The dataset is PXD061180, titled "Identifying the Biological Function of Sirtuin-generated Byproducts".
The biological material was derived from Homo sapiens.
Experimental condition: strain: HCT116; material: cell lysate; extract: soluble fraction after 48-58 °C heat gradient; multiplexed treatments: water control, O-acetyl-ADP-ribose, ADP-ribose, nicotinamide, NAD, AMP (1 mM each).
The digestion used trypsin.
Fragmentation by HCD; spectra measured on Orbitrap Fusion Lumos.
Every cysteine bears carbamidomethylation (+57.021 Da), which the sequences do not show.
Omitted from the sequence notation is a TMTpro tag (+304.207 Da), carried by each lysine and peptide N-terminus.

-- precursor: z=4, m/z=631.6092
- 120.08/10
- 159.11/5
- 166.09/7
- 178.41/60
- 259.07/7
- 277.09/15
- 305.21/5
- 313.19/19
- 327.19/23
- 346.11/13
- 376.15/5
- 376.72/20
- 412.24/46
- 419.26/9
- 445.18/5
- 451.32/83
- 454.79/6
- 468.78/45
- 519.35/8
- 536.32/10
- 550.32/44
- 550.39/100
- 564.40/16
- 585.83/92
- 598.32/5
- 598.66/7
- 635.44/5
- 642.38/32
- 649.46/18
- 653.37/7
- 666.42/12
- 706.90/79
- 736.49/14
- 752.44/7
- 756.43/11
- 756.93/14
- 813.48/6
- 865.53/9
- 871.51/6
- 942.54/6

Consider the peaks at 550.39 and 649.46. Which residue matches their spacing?
The distance between the peaks is 99.07, which fits the residue mass of valine (V), 99.07.

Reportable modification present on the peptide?
Yes, the peptide has oxidation on M12.

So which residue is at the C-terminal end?
The residue is lysine (K).

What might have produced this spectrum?
- NPHVALYALEVM[Oxidation]ESVVK 99%

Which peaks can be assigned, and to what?
- 259.07: internal-M[Oxidation]E-H2O
- 277.09: internal-M[Oxidation]E
- 305.21: cleaved tag
- 327.19: b3++
- 376.15: internal-EVM[Oxidation]
- 376.72: b4++
- 412.24: b5++
- 419.26: b1
- 451.32: y1
- 468.78: b6++
- 550.32: b7++
- 550.39: y2
- 585.83: b8++
- 642.38: b9++
- 649.46: y3
- 653.37: b3
- 706.90: b10++
- 736.49: y4
- 752.44: b4
- 756.43: b11++
- 756.93: b11++ iso1
- 865.53: y5

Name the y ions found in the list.
y1, y2, y3, y4 and y5.

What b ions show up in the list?
b1, b3, b4, b5, b6, b7, b8, b9, b10 and b11.

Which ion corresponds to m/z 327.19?
m/z: 327.19 | Ion: b3++ | Description: the first 3 residues (NPH), charge 2+

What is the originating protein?
Hepatocyte growth factor-regulated tyrosine kinase substrate (HGS, O14964), residues 57 to 73.